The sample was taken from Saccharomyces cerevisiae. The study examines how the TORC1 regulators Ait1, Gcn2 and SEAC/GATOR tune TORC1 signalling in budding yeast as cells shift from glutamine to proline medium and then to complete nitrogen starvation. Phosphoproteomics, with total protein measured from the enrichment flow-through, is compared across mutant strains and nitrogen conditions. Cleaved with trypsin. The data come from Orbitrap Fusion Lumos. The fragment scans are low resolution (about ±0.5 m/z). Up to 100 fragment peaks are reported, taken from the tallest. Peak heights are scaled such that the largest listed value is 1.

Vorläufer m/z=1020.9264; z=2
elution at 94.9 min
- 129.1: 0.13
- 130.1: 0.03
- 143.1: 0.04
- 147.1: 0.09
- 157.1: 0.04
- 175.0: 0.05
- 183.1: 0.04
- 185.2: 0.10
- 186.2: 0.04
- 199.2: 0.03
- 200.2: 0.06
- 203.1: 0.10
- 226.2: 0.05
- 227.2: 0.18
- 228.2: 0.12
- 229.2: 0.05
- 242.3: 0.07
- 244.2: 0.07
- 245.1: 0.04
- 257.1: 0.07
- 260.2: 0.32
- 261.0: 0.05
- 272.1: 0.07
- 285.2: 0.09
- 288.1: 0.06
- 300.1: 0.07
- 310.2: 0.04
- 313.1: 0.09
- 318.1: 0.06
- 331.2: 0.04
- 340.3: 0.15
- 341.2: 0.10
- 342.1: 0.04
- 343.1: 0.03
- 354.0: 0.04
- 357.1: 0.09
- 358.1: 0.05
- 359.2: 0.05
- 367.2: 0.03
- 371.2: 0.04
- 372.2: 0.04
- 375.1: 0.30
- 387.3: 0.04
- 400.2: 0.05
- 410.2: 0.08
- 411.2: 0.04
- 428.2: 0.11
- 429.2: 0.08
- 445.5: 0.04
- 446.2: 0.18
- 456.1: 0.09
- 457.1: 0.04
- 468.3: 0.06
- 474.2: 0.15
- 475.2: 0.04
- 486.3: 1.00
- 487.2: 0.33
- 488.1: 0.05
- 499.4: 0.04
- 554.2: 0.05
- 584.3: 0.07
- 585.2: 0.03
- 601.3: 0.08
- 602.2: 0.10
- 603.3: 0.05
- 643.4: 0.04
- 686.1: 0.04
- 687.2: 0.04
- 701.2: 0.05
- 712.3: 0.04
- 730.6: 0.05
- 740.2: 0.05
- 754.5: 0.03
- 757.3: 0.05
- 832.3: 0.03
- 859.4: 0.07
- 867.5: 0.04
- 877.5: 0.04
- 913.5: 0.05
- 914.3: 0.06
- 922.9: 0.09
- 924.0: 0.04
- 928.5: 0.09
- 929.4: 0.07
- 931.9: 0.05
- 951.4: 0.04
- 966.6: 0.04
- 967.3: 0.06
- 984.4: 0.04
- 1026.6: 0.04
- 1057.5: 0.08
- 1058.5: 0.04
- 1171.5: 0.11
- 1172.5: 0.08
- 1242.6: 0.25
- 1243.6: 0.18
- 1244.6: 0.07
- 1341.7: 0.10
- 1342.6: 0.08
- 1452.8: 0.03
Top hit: DSDGVQVANES(ph)EEDPELK
Probability: 99%
Modifications: phosphorylation on S11 | Explained intensity: 56% | Bonds covered: 10 of 17 | Organism: Saccharomyces cerevisiae | Observed mass: 2039.838 Da
Labelled peaks: y1-H2O+ (129.1), y1+ (147.1), a2+ (175.0), b2-H2O+ (185.2), b2+ (203.1), y2-H2O+ (242.3), y2+ (260.2), b3-H2O+ (300.1), b3+ (318.1), b4-H2O+ (357.1), y3-H2O+ (371.2), y3-NH3+ (372.2), b4+ (375.1), a5+ (446.2), b5-H2O+ (456.1), y4-H2O+ (468.3), b5+ (474.2), b5+ iso1 (475.2), y4+ (486.3), y4+ iso1 (487.2), y5+ (601.3), b6+ (602.2), b6+ iso1 (603.3), y6-H2O+ (712.3), b8-H2O+ (754.5), y7+ (859.4), y8-H3PO4+ (928.5), y9-H3PO4+ (1057.5), y9-H3PO4+ iso1 (1058.5), y10-H3PO4+ (1171.5), y10-H3PO4+ iso1 (1172.5), y11-H3PO4+ (1242.6), y11-H3PO4+ iso1 (1243.6), y12-H3PO4+ (1341.7), y12-H3PO4+ iso1 (1342.6)